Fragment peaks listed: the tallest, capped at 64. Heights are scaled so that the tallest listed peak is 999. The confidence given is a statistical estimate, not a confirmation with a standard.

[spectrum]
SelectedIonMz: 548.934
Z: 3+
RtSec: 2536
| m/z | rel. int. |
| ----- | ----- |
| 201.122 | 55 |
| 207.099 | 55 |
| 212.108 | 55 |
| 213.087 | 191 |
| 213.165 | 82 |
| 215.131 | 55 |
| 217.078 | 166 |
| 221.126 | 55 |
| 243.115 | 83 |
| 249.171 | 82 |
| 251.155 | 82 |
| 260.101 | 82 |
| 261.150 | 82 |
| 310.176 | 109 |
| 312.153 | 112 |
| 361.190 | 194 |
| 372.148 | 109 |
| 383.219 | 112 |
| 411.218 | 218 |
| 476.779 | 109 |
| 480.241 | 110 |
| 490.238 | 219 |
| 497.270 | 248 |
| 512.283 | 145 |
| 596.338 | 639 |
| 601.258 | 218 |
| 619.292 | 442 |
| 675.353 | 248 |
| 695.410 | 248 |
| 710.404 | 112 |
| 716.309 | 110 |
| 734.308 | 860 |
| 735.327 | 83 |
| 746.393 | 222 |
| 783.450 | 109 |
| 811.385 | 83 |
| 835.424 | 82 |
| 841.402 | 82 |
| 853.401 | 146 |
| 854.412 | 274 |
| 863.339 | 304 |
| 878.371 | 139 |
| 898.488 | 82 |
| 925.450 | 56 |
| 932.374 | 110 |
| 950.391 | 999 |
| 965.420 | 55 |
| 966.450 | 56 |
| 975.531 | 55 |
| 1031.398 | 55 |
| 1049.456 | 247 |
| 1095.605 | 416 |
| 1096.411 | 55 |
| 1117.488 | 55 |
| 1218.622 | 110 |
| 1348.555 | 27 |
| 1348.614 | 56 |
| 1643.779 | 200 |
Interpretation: GKPDVVVSEDEEWR (0.99)
Monoisotopic mass: 1643.7791 Da
Cleavages seen: 7 of 13
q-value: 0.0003
Observed mass: 1643.780 Da
Peak identities: 490.238 y3; 619.292 y4; 734.308 y5; 863.339 y6; 950.391 y7; 1049.456 y8; 497.270 b5; 596.338 b6; 695.410 b7; 716.309 y5-H2O; 932.374 y7-H2O; 480.241 b5-NH3; 213.087 internal PD; 312.153 internal PDV

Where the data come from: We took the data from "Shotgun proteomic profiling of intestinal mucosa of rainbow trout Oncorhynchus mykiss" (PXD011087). The analysed material came from Oncorhynchus mykiss. Sample details: material: posterior intestinal mucosa; treatment: Yersinia ruckeri biotype 2 (A7959-11) bath exposure; time: 3 days post exposure; extract: FASP tryptic digest. Proteolysis was carried out with trypsin. Acquisition was done on TripleTOF 5600.